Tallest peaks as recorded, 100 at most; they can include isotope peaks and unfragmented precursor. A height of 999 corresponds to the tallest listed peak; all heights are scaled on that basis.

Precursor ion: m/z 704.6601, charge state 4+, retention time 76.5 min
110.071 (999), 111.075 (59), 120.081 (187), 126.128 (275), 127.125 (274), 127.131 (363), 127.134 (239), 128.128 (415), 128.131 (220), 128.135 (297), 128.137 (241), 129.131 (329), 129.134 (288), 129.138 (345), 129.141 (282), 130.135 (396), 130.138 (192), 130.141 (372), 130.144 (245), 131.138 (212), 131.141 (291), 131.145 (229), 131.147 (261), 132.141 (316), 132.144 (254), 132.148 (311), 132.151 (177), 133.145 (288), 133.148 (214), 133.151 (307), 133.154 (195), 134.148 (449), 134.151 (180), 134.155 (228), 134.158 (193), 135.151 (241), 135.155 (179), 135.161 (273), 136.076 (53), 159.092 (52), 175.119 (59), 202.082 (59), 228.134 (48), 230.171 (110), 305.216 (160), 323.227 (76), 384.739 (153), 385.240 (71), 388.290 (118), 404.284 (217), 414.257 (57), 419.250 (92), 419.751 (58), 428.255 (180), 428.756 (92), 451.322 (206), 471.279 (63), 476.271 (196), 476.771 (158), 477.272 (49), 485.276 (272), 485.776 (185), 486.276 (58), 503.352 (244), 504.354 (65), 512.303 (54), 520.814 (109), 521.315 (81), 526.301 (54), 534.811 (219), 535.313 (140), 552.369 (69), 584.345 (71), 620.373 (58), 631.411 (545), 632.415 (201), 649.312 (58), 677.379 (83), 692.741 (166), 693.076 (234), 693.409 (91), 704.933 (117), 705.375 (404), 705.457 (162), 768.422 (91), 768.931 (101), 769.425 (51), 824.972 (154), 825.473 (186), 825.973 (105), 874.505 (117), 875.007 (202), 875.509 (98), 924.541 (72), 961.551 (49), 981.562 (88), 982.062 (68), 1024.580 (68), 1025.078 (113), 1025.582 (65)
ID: (tmtpro)-VVQHSNVVINLIGRDWETK(tmtpro) - 99%
Modified residues: a TMTpro tag on the N-terminus and a TMTpro tag on K19
Chemical formula: C114[13C]14H209N31[15N]4O35
Precursor error: +4.0 ppm
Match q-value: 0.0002
Taxon: Homo sapiens
Measured neutral mass: 2814.611 Da
Peaks accounted for:
mz,ion
451.322,y1
552.369,y2
824.972,y11^2+
874.505,y12^2+
1024.580,y15^2+
404.284,b1
503.352,b2
631.411,b3
384.739,b4^2+
428.255,b5^2+
485.276,b6^2+
534.811,b7^2+
584.345,b8^2+
419.250,b5-H2O^2+
476.271,b6-H2O^2+
526.301,b7-NH3^2+
202.082,internal-SN
228.134,internal-VQ
110.071,Imm-H
159.092,Imm-W
305.216,tag ion
126.128,tag reporter
127.125,tag reporter
127.131,tag reporter
127.134,tag reporter
128.128,tag reporter
128.131,tag reporter
128.135,tag reporter
128.137,tag reporter
129.131,tag reporter
129.134,tag reporter
129.138,tag reporter
129.141,tag reporter
130.135,tag reporter
130.138,tag reporter
130.141,tag reporter
130.144,tag reporter
131.138,tag reporter
131.141,tag reporter
131.145,tag reporter
131.147,tag reporter
132.141,tag reporter
132.144,tag reporter
132.148,tag reporter
132.151,tag reporter
133.145,tag reporter
133.148,tag reporter
133.151,tag reporter
133.154,tag reporter
134.148,tag reporter
134.151,tag reporter
134.155,tag reporter
134.158,tag reporter
135.151,tag reporter
135.155,tag reporter
135.161,tag reporter
111.075,Imm-H iso1
385.240,b4^2+ iso1
419.751,b5-H2O^2+ iso1
428.756,b5^2+ iso1
476.771,b6-H2O^2+ iso1
477.272,b6-H2O^2+ iso2
485.776,b6^2+ iso1
486.276,b6^2+ iso2
504.354,b2 iso1
535.313,b7^2+ iso1
632.415,b3 iso1
825.473,y11^2+ iso1
825.973,y11^2+ iso2
875.007,y12^2+ iso1
875.509,y12^2+ iso2
1025.078,y15^2+ iso1
1025.582,y15^2+ iso2

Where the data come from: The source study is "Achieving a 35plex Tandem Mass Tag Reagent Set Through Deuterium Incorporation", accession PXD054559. The biological source of the sample is Homo sapiens. The sample: material: cells. Enzyme used for proteolysis: trypsin. How were the ions fragmented? By HCD.